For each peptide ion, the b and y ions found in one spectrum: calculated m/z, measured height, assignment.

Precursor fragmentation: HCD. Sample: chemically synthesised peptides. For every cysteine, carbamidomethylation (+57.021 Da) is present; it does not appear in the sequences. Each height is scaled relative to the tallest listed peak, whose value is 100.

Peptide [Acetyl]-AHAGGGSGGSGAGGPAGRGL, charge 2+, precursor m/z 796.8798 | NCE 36
* 251.114 100 "b2+"
* 322.151 27 "b3+"
* 345.224 1 "y3+"
* 379.172 11 "b4+"
* 402.246 4 "y4+"
* 436.194 6 "b5+"
* 493.215 4 "b6+"
* 570.336 4 "y6+"
* 580.247 2 "b7+"
* 627.357 4 "y7+"
* 637.269 1 "b8+"
* 684.379 6 "y8+"
* 694.290 1 "b9+"
* 731.333 3 "b19++"
* 740.356 9 "y19++"
* 755.416 2 "y9+"
* 781.322 1 "b10+"
* 812.437 5 "y10+"
* 838.344 1 "b11+"
* 899.469 4 "y11+"
* 909.381 1 "b12+"
* 956.491 5 "y12+"
* 1013.512 8 "y13+"
* 1023.424 2 "b14+"
* 1100.544 6 "y14+"
* 1157.566 7 "y15+"
* 1214.587 11 "y16+"
* 1271.609 46 "y17+"
* 1342.646 32 "y18+"

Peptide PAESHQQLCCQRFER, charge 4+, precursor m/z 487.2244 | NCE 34
* 169.097 19 "b2+"
* 175.119 40 "y1+"
* 226.119 3 "y3++"
* 261.619 5 "b5++"
* 298.140 8 "b3+"
* 304.162 2 "y2+"
* 325.648 14 "b6++"
* 368.198 2 "y5++"
* 385.172 3 "b4+"
* 389.678 4 "b7++"
* 448.214 14 "y6++"
* 451.230 9 "y3+"
* 521.242 33 "y11+++"
* 522.231 12 "b5+"
* 528.229 36 "y7++"
* 550.253 30 "y12+++"
* 584.771 47 "y8++"
* 593.267 10 "y13+++"
* 607.331 4 "y4+"
* 616.946 50 "y14+++"
* 648.800 82 "y9++"
* 650.289 13 "b6+"
* 712.830 100 "y10++"
* 781.359 13 "y11++"
* 824.875 22 "y12++"

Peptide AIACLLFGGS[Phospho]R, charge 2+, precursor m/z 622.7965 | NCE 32
* 175.119 21 "y1+"
* 185.128 100 "b2+"
* 256.166 32 "b3+"
* 416.196 39 "b4+"
* 456.160 36 "y4+"
* 529.280 25 "b5+"
* 603.229 72 "y5+"
* 642.364 8 "b6+"
* 716.313 62 "y6+"
* 829.397 41 "y7+"
* 989.427 22 "y8+"
* 1060.465 59 "y9+"

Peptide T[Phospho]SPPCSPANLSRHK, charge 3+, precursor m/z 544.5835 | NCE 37
* 147.113 35 "y1+"
* 284.172 6 "y2+"
* 320.698 6 "y5++"
* 377.720 9 "y6++"
* 440.273 6 "y3+"
* 461.764 13 "y8++"
* 505.281 6 "y9++"
* 527.305 55 "y4+"
* 585.296 33 "y10++"
* 633.822 100 "y11++"
* 640.389 31 "y5+"
* 682.349 66 "y12++"
* 754.432 38 "y6+"
* 825.469 7 "y7+"
* 922.522 48 "y8+"
* 1009.554 32 "y9+"
* 1169.584 15 "y10+"
* 1266.637 12 "y11+"

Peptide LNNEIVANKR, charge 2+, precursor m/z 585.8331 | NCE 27
* 175.119 12 "y1+"
* 228.134 35 "b2+"
* 303.214 5 "y2+"
* 342.177 14 "b3+"
* 350.727 2 "y6++"
* 415.248 3 "y7++"
* 417.257 12 "y3+"
* 471.220 38 "b4+"
* 472.270 59 "y8++"
* 488.294 47 "y4+"
* 529.291 64 "y9++"
* 584.304 12 "b5+"
* 587.362 100 "y5+"
* 683.372 3 "b6+"
* 700.446 67 "y6+"
* 754.409 1 "b7+"
* 829.489 25 "y7+"
* 943.532 46 "y8+"
* 1057.575 5 "y9+"

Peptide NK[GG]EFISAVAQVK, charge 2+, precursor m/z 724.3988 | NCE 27
* 147.113 9 "y1+"
* 246.181 10 "y2+"
* 357.188 57 "b2+"
* 374.240 9 "y3+"
* 445.277 22 "y4+"
* 486.231 34 "b3+"
* 502.264 2 "b8++"
* 537.783 3 "b9++"
* 544.345 9 "y5+"
* 546.308 2 "y10++"
* 615.382 13 "y6+"
* 633.299 15 "b4+"
* 651.346 2 "b11++"
* 667.377 45 "y11++"
* 702.414 66 "y7+"
* 746.383 25 "b5+"
* 815.499 42 "y8+"
* 833.415 4 "b6+"
* 904.452 6 "b7+"
* 962.567 72 "y9+"
* 1003.521 9 "b8+"
* 1074.558 9 "b9+"
* 1091.609 100 "y10+"
* 1202.616 6 "b10+"
* 1301.685 4 "b11+"

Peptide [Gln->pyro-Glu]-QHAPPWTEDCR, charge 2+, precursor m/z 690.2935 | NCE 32
* 175.119 2 "y1+"
* 249.098 40 "b2+"
* 320.135 35 "b3+"
* 335.150 30 "y2+"
* 417.188 5 "b4+"
* 450.177 3 "y3+"
* 482.203 14 "y7++"
* 530.729 100 "y8++"
* 566.248 1 "y9++"
* 579.219 4 "y4+"
* 680.267 10 "y5+"
* 866.346 6 "y6+"
* 963.399 26 "y7+"
* 1045.437 1 "b9+"
* 1060.452 32 "y8+"
* 1131.489 7 "y9+"